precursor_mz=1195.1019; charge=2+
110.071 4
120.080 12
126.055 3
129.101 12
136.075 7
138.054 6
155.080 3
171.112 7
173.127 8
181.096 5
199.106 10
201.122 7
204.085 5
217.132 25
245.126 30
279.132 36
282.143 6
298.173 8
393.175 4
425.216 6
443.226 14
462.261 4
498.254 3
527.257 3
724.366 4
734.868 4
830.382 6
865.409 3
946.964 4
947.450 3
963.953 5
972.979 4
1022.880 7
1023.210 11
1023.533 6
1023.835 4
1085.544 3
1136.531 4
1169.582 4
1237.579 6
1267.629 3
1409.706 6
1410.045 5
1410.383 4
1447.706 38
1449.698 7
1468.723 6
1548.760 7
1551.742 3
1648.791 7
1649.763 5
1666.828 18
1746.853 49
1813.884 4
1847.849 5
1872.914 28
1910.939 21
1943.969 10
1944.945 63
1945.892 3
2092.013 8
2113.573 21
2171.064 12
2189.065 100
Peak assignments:
- y2+ +PY, 279.132
- y3+ +N, 393.175
- y11+, 1136.531
- y12+ +T, 1237.579
- y14+ +PL, 1447.706
- y14++, 724.366
- y15+ +T, 1548.760
- y17+ +PT, 1746.853
- y19+ +PT, 1944.945
- y19++, 972.979
- y20+ +F, 2092.013
- y21+ +P, 2189.065
- b2+ +SI, 201.122
- b3+ +P, 298.173
- y17-NH3++, 865.409
- y21-H2O+, 2171.064
- a2+, 173.127
- internal-PT-CO, 171.112
- internal-PT-H2O, 181.096
- internal-PT, 199.106
- internal-PF-CO, 217.132
- internal-PF, 245.126
- internal-PFPT, 443.226
- internal-PTPTT, 498.254
- F immonium, 120.080
- Y immonium, 136.075
Best match: SIPFPTPTTPLTGRDGSLASNPY (confidence 90%)
Mass error: -2.9 ppm
Intensity explained: 64%
Bonds covered: 10 of 22
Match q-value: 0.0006
Neutral mass: 2388.189 Da
Residues whose order the peaks leave open: S1-I2, P5-T6, P7-T8, P10-L11, G13-S20, P22-Y23

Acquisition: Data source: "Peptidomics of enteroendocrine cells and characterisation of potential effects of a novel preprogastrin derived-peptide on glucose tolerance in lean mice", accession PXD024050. In terms of species, the sample is from Mus musculus. Protease: none. Mass spectrometer used: Q Exactive.